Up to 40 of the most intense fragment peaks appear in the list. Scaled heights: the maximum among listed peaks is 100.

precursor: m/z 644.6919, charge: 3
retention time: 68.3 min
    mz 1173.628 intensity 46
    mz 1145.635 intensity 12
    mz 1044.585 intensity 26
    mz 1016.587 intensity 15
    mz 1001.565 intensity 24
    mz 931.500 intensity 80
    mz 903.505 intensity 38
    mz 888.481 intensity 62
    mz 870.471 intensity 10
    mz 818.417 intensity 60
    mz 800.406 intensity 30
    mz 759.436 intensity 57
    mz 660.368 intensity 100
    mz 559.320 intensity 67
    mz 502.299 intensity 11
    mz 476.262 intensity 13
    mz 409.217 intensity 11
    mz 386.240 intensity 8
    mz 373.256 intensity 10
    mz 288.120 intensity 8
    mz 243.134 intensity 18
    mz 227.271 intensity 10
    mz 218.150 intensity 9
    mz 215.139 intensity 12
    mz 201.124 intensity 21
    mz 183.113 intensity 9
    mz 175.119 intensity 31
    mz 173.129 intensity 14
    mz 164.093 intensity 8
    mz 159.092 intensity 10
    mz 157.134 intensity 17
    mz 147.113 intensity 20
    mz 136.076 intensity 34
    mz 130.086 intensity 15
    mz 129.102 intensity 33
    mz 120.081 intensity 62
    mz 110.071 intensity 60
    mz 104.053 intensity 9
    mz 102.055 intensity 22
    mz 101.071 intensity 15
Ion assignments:
ion	m/z
E immonium	102.055
a1	129.102
Y immonium	136.076
int(SI-CO)	173.129
y1	175.119
int(SI-H2O)	183.113
int(SI)	201.124
int(LE-CO)	215.139
int(LE)	243.134
int(TGE)	288.120
y3	373.256
b3	476.262
y4	502.299
y5	559.320
y6	660.368
y7	759.436
b7-H2O	800.406
b7	818.417
y8-H2O	870.471
y8	888.481
a8	903.505
b8	931.500
y9	1001.565
a9	1016.587
b9	1044.585
a10	1145.635
b10	1173.628
Peptide candidates: {"(carb)-LYRPGTSILEVTGEVVR": "80%", "another sequence or form": "20%"}
Observed mass: 1931.054 Da

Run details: Cleaved with trypsin. The fragmentation method was HCD.